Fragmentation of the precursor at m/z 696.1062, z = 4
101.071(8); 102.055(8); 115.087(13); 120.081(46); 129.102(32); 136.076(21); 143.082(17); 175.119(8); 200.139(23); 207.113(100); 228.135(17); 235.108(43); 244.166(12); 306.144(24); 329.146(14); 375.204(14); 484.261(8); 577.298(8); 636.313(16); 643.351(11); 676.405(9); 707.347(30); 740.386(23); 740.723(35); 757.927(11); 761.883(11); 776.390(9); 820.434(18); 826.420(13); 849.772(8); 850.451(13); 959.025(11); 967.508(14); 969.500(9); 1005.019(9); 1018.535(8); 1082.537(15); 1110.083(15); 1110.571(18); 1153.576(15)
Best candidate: SFAAADPLTDKIGQNVADFLAADM[+15.9949]KR
Probability correct: 90%
PTMs: oxidation on M24; Matched intensity: 70%; Backbone bonds with an ion: 12 of 25; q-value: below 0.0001; Organism: Akkermansia muciniphila; Residues the ladder does not order: S1-F2, A4-D6, P7-L8, T9-I12, G13-V16, A22-K25
Assigned peaks: 175.119 (y1), 636.313 (y5), 707.347 (y6), 820.434 (y7), 967.508 (y8), 484.261 (y8^2), 1082.537 (y9), 1153.576 (y10), 577.298 (y10^2), 776.390 (y14^2), 1005.019 (y18^2), 1110.083 (y20^2), 740.386 (y20^3), 849.772 (y24^3), 235.108 (b2), 306.144 (b3), 850.451 (b17^2), 1018.535 (y9-64), 207.113 (a2), 115.087 (internal-AA-28), 143.082 (internal-AA), 329.146 (internal-AAAD), 101.071 (immonium Q), 120.081 (immonium F), 740.723 (y20^3 13C)

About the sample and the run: Taxon: Akkermansia muciniphila ATCC BAA-835. Protease used: trypsin. Precursors were fragmented using HCD; instrument: Orbitrap Exploris 480.